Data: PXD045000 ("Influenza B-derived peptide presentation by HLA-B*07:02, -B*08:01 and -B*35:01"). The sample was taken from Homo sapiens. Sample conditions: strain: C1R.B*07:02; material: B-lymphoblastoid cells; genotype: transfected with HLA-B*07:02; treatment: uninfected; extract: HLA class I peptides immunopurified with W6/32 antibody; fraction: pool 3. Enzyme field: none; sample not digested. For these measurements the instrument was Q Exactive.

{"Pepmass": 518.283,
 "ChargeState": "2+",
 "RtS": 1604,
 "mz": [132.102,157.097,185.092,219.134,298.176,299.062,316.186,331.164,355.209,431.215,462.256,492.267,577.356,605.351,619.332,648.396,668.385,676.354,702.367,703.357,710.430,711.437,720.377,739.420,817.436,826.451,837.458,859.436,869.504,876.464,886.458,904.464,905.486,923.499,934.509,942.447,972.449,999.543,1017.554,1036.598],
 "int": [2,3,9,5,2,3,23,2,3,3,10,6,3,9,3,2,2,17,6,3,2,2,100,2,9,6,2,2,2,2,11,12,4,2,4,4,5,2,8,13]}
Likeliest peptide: TPRHLDPSL - almost certain, 99%
Formula: C45H74N14O14; Intensity explained: 70%; Backbone bonds with an ion: 8 of 8; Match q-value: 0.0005; Protein match: Histone-lysine N-methyltransferase SUV39H1 (SUV39H1, O43463); Protein positions: 106-114; Protein's organism: Homo sapiens; Observed mass: 1034.551 Da; Order not fixed by the main ion series: none
Labelled peaks: y1+ = 132.102 | internal PS-CO = 157.097 | internal PS = 185.092 | y2+ = 219.134 | y3-H2O+ = 298.176 | y3+ = 316.186 | b3+ = 355.209 | y4+ = 431.215 | b4+ = 492.267 | a5+ = 577.356 | b5+ = 605.351 | internal PRHLD = 619.332 | b6-H2O+ = 702.367 | b6-NH3+ = 703.357 | b6+ = 720.377 | b7+ = 817.436 | y7+ = 837.458 | a8+ = 876.464 | b8-H2O+ = 886.458 | b8+ = 904.464 | y8+ = 934.509
Apparently also in the isolation window: LPSAHRVSGL (2+), giving y6+ = 668.385 | y7+ = 739.420 | y8+ = 826.451 | y9+ = 923.499